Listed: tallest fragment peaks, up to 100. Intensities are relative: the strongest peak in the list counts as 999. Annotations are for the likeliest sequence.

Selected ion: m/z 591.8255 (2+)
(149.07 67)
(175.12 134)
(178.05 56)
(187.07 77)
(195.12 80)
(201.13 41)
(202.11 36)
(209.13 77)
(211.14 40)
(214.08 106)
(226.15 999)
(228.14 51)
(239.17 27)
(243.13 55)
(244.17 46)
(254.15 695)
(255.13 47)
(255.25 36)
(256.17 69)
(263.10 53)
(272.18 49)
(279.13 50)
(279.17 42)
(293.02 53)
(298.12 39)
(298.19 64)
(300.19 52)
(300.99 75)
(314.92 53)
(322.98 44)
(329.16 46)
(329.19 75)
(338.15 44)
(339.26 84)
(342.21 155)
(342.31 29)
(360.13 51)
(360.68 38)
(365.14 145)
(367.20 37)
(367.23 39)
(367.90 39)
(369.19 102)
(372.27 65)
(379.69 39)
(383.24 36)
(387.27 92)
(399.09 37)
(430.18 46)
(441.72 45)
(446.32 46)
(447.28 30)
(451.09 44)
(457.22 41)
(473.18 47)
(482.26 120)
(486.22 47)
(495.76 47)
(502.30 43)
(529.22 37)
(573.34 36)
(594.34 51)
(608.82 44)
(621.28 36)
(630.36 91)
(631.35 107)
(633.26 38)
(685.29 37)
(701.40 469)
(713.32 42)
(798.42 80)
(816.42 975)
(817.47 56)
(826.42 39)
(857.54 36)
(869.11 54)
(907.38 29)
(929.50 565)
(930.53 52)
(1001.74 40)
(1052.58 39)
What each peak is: y1 (175.12), y3 (387.27), y4 (502.30), y5 (573.34), y6 (630.36), y7 (701.40), y8 (816.42), y9 (929.50), b2 (254.15), b3 (367.23), b4 (482.26), y8-H2O (798.42), a2 (226.15)
Sequences that fit:
* [+26.0157]-NLIDAGADVLR | 85%
PTMs: an acetaldehyde adduct on the N-terminus
Monoisotopic mass: 1181.6404 Da
Error: -3.4 ppm
Explained intensity: 54%
Backbone bonds with an ion: 8 of 10
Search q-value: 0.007
Species: Plasmodium falciparum
Observed mass: 1181.636 Da

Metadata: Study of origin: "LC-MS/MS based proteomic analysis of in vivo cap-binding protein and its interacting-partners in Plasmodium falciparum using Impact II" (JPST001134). The sample was taken from Plasmodium falciparum 3D7. Enzymatic digestion was performed using trypsin. Instrument for these spectra: impact II.